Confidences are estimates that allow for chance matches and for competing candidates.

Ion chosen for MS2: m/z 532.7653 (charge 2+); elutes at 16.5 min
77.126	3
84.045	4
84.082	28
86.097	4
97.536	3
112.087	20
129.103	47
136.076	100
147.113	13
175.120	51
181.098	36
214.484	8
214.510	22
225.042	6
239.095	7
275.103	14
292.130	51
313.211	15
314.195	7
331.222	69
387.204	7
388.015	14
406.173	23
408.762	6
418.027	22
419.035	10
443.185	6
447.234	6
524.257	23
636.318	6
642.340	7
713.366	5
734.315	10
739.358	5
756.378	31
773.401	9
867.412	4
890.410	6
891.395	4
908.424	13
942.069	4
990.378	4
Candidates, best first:
1) YQNVNDRR: probable
Elemental formula: C43H69N17O15
Precursor mass error: +0.1 ppm
Bond coverage: 4 of 7
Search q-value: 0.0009
Source protein: Plasmodium RESA N-terminal domain-containing protein (PF3D7_0801000, Q8IAK9)
Precursor neutral mass: 1063.516 Da
Stretches of unproven order: Y1-Q2, V4-D6
Annotated peaks:
77.126	3 "?"
84.045	4 "imm(Q-NH3)"
84.082	28 "?"
86.097	4 "?"
97.536	3 "?"
112.087	20 "imm(R-NH3)"
129.103	47 "?"
136.076	100 "imm(Y)"
147.113	13 "?"
175.120	51 "y1"
181.098	36 "?"
214.484	8 "?"
214.510	22 "?"
225.042	6 "?"
239.095	7 "?"
275.103	14 "b2-NH3"
292.130	51 "b2"
313.211	15 "y2-H2O"
314.195	7 "y2-NH3"
331.222	69 "y2"
387.204	7 "y6++"
388.015	14 "?"
406.173	23 "b3"
408.762	6 "?"
418.027	22 "?"
419.035	10 "?"
443.185	6 "?"
447.234	6 "?"
524.257	23 "precursor-NH3++"
636.318	6 "?"
642.340	7 "y5-NH3"
713.366	5 "?"
734.315	10 "b6"
739.358	5 "?"
756.378	31 "y6-NH3"
773.401	9 "y6"
867.412	4 "?"
890.410	6 "b7"
891.395	4 "?"
908.424	13 "?"
942.069	4 "?"
990.378	4 "?"

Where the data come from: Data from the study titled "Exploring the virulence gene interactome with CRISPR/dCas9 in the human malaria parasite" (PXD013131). The sample was sourced from Plasmodium falciparum 3D7. Experimental condition: strain: 3D7. Proteolysis was carried out with trypsin. Acquisition details: instrument Q Exactive HF-X, fragmentation HCD.